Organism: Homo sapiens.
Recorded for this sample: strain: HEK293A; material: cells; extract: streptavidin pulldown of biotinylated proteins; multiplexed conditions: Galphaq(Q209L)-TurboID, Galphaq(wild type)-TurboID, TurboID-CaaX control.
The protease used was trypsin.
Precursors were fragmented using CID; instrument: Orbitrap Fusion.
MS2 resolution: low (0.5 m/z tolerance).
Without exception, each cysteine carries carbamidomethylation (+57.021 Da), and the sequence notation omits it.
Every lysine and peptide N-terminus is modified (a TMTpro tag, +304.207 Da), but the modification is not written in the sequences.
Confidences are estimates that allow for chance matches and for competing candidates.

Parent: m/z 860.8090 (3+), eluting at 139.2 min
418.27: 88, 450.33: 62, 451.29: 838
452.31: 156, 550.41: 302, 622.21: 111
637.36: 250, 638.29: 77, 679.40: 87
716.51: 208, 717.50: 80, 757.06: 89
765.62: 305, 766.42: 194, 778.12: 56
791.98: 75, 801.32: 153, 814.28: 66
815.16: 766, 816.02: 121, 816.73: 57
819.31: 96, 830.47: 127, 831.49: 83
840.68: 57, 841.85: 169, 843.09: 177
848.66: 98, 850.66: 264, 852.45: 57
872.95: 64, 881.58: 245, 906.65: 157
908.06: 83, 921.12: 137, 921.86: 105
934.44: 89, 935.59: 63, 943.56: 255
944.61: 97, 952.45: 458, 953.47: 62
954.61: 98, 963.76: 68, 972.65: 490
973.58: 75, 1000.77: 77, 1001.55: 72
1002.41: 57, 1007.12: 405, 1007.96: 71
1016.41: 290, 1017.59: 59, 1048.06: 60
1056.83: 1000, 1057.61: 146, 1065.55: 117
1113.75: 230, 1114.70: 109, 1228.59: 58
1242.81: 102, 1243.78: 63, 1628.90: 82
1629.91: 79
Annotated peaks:
| m/z | ion |
|---|---|
| 451.29 | y1 +K |
| 550.41 | y2 +V |
| 637.36 | y3 +S |
| 766.42 | y4 +E |
| 881.58 | y5 +D |
| 952.45 | y6 +A |
| 819.31 | y13++ |
| 418.27 | b1 +L |
| 716.51 | b4 +QGI |
| 830.47 | b5 +N |
| 943.56 | b6 +L |
| 1000.77 | b7 +G |
| 1113.75 | b8 +L |
| 1242.81 | b9 +E |
| 622.21 | b9++ |
| 679.40 | b10++ +D |
| 765.62 | b12++ +DG |
| 1628.90 | b13 +V |
| 815.16 | b13++ |
| 850.66 | b14++ +A |
| 908.06 | b15++ +D |
| 972.65 | b16++ +E |
| 1016.41 | b17++ +S |
| 1065.55 | b18++ +V |
| 934.44 | y6-H2O |
| 1007.12 | b17-H2O++ |
| 1056.83 | b18-H2O++ |
| 452.31 | y1 isotope |
| 638.29 | y3 isotope |
| 717.50 | b4 isotope |
| 831.49 | b5 isotope |
| 935.59 | y6-H2O isotope |
| 944.61 | b6 isotope |
| 953.47 | y6 isotope |
| 1114.70 | b8 isotope |
| 1243.78 | b9 isotope |
| 1629.91 | b13 isotope |
Best hit: LQGINLGLEDDGVADESVK (near certain, 99%)
PTMs: only the fixed ones
Molecular formula: C99[13C]14H188N24[15N]4O39
Monoisotopic mass: 2579.3940 Da
Matched intensity: 77%
Cleavages seen: 15 of 18
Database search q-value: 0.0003
Source protein: Centrosomal protein of 97 kDa (CEP97, Q8IW35)
Protein positions: 423-441
Species: Homo sapiens